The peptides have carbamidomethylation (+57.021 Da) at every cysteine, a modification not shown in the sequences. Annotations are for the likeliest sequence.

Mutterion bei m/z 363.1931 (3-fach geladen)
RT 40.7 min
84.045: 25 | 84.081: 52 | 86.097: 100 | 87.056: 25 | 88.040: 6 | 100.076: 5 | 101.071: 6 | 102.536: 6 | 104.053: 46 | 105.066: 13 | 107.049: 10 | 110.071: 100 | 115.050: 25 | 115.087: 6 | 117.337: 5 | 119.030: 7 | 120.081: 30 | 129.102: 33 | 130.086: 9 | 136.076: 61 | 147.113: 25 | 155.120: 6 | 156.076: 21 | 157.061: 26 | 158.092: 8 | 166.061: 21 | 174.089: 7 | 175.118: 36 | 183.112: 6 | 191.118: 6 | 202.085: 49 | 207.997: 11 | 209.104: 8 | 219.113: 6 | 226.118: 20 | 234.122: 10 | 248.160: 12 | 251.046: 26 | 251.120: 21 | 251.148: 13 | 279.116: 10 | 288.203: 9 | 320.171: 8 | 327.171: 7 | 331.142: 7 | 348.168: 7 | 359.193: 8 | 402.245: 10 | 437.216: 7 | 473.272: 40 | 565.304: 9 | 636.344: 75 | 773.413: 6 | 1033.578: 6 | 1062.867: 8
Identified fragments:
175.12,y1
288.20,y2
402.25,y3
565.30,y4
636.34,y5
773.41,y6
202.09,b2
158.09,y1-NH3
174.09,a2
209.10,int(HA)
251.15,int(LH)
86.10,imm. L/I
87.06,imm. N
110.07,imm. H
136.08,imm. Y
Best hit: SNLHAYNLR
Certainty: near certain, 99%
PTMs: none
Monoisotopic mass: 1086.5570 Da
Share of listed intensity explained: 46%
Cleavages seen: 7 of 8
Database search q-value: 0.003
Protein: Hemoglobin alpha, subunit D (HBAD, A0A674HCY7)
Measured neutral mass: 1086.557 Da
Peptide ends: one end was not made by the enzyme

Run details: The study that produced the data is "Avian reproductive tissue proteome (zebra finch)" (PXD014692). The sample is from Taeniopygia guttata. Conditions of this sample: run type: fraction series; extract: RIPA buffer protein extract, SDS-PAGE in-gel tryptic digest. The peptides result from digestion with trypsin. For these measurements the instrument was Q Exactive and fragmentation was done by HCD.